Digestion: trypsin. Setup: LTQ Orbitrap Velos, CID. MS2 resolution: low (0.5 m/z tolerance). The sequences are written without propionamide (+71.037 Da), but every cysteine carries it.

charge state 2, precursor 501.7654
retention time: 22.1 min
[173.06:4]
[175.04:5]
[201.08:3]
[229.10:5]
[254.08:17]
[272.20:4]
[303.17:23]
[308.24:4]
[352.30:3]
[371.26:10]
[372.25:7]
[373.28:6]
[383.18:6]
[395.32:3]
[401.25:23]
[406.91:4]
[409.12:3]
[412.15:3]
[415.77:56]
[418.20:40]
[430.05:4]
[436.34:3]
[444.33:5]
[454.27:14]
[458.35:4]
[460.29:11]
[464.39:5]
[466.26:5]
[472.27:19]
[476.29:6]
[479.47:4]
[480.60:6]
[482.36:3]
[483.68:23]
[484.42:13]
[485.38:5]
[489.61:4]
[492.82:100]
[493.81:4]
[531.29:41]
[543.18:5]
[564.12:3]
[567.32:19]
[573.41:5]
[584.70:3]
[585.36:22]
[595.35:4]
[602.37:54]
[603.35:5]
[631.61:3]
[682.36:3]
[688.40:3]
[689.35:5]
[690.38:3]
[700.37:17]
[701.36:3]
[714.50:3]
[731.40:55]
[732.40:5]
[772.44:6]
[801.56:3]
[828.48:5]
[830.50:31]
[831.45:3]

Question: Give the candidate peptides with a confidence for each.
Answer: ATVEALDQR (confidence 99%)

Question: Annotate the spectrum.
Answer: 303.17 y2; 418.20 y3; 531.29 y4; 602.37 y5; 731.40 y6; 830.50 y7; 415.77 y7²⁺; 173.06 b2; 272.20 b3; 401.25 b4; 472.27 b5; 585.36 b6; 700.37 b7; 828.48 b8; 254.08 b3-H2O; 383.18 b4-H2O; 454.27 b5-H2O; 567.32 b6-H2O; 682.36 b7-H2O; 492.82 parent-H2O²⁺; 603.35 y5+i; 701.36 b7+i; 732.40 y6+i; 831.45 y7+i

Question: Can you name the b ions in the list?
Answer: b2, b3, b4, b5, b6, b7 and b8.

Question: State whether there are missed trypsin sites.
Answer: No.

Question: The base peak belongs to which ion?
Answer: At m/z 492.82: parent-H2O²⁺, corresponding to the whole peptide after loss of water.

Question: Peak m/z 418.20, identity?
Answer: Peak m/z 418.20 -> y3: the last 3 residues (DQR), charge 1+.